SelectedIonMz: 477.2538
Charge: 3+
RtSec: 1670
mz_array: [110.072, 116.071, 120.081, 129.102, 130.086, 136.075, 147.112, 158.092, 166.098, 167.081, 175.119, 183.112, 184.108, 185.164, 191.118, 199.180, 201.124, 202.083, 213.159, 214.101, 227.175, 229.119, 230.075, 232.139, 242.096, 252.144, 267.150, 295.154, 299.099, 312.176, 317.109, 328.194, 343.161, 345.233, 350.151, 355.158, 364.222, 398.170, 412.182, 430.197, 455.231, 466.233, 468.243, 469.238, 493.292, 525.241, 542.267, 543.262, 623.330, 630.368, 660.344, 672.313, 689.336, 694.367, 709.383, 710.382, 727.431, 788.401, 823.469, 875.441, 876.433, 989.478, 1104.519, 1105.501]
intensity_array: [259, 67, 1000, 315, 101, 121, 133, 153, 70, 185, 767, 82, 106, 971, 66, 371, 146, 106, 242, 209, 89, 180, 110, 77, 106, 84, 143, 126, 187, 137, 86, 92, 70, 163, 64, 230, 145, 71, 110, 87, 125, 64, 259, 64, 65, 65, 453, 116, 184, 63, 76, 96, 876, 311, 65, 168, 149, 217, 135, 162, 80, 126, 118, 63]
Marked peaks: 175.119 -> y1, 312.176 -> y2, 455.231 -> y3, 542.267 -> y4, 689.336 -> y5, 788.401 -> y6, 875.441 -> y7, 989.478 -> y8, 1104.519 -> y9, 213.159 -> b2, 158.092 -> y1-NH3, 295.154 -> y2-NH3, 525.241 -> y4-NH3, 672.313 -> y5-NH3, 185.164 -> a2, 201.124 -> LD-CO internal, 202.083 -> NS internal, 229.119 -> LD internal, 230.075 -> DN internal, 299.099 -> DNS-H2O internal, 317.109 -> DNS internal, 343.161 -> LDN internal, 110.072 -> imm. H, 120.081 -> imm. F
Match: IVLDNSVFSE[Methyl]HR
Chance of being right: 90%
Modifications: methylation on E10 | Chemical formula: C63H100N18O20 | Calculated mass: 1428.7361 Da | Explained intensity: 57% | Backbone bonds with an ion: 10 of 11 | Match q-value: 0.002 | Observed mass: 1428.740 Da | Order not fixed by the main ion series: I1-V2

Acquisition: Source organism: Mus musculus. Conditions of this sample: strain: C57BL/6J; material: retina; extract: global proteome (no glycan enrichment). Peptides were produced with trypsin as the protease. The peptide ions were fragmented by HCD; the mass spectrometer was LTQ Orbitrap Velos.